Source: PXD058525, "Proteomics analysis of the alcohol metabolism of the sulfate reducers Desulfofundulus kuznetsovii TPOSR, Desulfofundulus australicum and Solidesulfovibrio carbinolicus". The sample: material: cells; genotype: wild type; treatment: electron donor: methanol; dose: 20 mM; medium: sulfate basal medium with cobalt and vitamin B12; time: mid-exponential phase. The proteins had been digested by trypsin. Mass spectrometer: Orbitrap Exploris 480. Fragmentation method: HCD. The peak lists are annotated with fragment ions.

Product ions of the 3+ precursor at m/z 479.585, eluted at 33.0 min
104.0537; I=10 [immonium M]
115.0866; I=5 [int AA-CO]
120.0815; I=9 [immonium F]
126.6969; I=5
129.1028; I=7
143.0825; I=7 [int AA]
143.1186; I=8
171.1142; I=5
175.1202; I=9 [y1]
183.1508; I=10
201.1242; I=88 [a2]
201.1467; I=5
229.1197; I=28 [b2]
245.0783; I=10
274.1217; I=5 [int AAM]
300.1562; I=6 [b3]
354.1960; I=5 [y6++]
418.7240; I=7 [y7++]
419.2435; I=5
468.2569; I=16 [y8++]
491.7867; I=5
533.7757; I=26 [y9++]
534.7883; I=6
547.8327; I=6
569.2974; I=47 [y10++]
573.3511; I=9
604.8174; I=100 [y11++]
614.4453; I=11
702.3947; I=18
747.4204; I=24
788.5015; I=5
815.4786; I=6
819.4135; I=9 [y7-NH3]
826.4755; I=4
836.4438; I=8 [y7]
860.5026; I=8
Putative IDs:
1. DLAAMVEAGTFRR [0.99]
Mods: none; Chemical formula: C61H101N19O19S; Calculated monoisotopic mass: 1435.7242 Da; Intensity explained: 71%; Bonds covered: 7 of 12; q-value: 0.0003; From protein: Fis family transcriptional regulator (C3Y92_09520, A0A4P6HQF0); Location: 281-293; Measured neutral mass: 1435.733 Da